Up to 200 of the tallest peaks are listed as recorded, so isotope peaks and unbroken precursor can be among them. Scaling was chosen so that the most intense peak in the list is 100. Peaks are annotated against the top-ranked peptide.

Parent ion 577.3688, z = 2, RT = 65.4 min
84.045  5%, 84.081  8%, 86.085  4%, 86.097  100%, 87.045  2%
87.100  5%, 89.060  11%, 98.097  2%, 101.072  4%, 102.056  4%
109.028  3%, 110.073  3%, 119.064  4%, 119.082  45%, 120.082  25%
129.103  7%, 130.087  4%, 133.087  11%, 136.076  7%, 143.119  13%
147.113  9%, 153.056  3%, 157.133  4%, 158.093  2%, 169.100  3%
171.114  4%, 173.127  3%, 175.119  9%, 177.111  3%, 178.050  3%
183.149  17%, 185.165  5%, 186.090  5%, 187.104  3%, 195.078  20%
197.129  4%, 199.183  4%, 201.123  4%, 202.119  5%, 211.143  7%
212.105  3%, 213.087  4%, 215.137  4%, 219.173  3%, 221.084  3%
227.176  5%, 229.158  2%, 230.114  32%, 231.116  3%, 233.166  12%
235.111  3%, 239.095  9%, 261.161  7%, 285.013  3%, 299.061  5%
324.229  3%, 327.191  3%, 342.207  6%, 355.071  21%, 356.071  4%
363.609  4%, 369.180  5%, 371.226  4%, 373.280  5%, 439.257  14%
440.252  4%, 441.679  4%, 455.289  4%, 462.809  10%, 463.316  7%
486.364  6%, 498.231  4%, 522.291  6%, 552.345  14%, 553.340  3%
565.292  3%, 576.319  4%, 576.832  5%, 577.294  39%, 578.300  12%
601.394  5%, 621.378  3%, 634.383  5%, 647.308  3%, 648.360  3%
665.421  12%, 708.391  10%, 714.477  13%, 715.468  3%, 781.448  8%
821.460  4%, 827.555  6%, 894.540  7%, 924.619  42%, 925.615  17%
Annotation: imm. L/I = 86.097; y8 = 924.619; b2 = 230.114; y8+i = 925.615; PILD internal = 439.257; PILDI internal = 552.345; y6 = 714.477; PILDIL internal = 665.421; y8²⁺ = 462.809; y1 = 147.113; imm. K-NH3 = 84.081; b7 = 781.448; y1-H2O = 129.103; b8 = 894.540; y7 = 827.555; y4 = 486.364; y5 = 601.394; a2 = 202.119; imm. Q-NH3 = 84.045; imm. L/I+i = 87.100; y3 = 373.280; y1-NH3 = 130.087; ILDI internal = 455.289; imm. Q = 101.072; b2-NH3 = 213.087; b4 = 440.252; b2-H2O = 212.105; b5 = 553.340; b2+i = 231.116; PIL internal = 324.229
Match: TQPILDILLK
Estimated probability: 0.99
Formula: C54H96N12O15
Monoisotopic mass: 1152.7118 Da
Precursor mass error: +9.7 ppm
Backbone bonds with an ion: 8 of 9
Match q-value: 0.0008
Protein match: Calcium-binding protein 39 (CAB39, Q9Y376)
Residues: 288-297
Protein's organism: Homo sapiens
Measured neutral mass: 1152.723 Da
Residues whose order the peaks leave open: T1-Q2

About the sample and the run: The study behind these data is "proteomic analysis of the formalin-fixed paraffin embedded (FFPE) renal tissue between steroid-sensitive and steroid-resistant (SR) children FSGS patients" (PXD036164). The specimen is from Homo sapiens. Digestion protease: trypsin. Measured on Q Exactive HF (HCD).